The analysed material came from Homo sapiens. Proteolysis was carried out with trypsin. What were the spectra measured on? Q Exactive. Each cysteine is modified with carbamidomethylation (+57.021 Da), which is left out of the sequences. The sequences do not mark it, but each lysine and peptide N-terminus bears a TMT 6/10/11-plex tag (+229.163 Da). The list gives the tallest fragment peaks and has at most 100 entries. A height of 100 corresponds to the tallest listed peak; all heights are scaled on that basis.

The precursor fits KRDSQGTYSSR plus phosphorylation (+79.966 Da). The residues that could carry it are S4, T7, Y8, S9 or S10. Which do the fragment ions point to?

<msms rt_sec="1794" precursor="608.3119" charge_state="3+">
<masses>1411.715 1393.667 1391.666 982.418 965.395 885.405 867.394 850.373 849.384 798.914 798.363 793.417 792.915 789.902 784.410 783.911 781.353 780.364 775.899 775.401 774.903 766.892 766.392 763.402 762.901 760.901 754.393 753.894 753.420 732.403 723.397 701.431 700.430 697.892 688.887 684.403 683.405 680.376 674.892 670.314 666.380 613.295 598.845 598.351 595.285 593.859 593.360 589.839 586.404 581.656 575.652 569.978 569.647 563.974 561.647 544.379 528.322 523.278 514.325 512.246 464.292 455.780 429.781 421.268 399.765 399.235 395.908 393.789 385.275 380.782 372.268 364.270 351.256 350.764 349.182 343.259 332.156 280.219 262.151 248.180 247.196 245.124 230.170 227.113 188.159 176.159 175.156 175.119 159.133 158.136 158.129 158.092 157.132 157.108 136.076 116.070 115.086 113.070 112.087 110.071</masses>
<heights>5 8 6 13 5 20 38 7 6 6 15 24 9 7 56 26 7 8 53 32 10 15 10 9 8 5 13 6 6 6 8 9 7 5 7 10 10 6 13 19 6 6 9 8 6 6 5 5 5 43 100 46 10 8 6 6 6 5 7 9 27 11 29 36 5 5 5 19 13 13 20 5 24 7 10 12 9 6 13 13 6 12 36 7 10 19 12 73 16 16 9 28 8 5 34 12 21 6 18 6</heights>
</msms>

The peptide is KRDS[Phospho]QGTYSSR, with the modification on S4. Ion(s) y5 at 613.295 and y6 at 670.314: match for S4, no match for T7. Judged by y4 at 512.246, y5 at 613.295 and y6 at 670.314, the fit is to S4 and not to Y8. A fit to y3 at 349.182, y4 at 512.246 and y6 at 670.314 is obtained with S4 and not with S9.

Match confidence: 0.99
Peak identities: 112.09 = R-NH3 immonium; 136.08 = Y immonium; 157.11 = y1-H2O; 158.09 = y1-NH3; 175.12 = y1; 230.17 = whole tag; 245.12 = y2-NH3; 262.15 = y2; 332.16 = y3-NH3; 349.18 = y3; 372.27 = b2²⁺; 421.27 = b3-NH3²⁺; 429.78 = b3²⁺; 464.29 = b4-H3PO4²⁺; 512.25 = y4; 528.32 = b5-H3PO4²⁺; 575.65 = prec-H3PO4³⁺; 595.29 = y5-H2O; 613.30 = y5; 670.31 = y6; 688.89 = b8-H3PO4²⁺; 732.40 = b9-H3PO4²⁺; 780.36 = y7-H2O; 781.35 = y7-NH3; 867.39 = y8-H3PO4; 982.42 = y9-H3PO4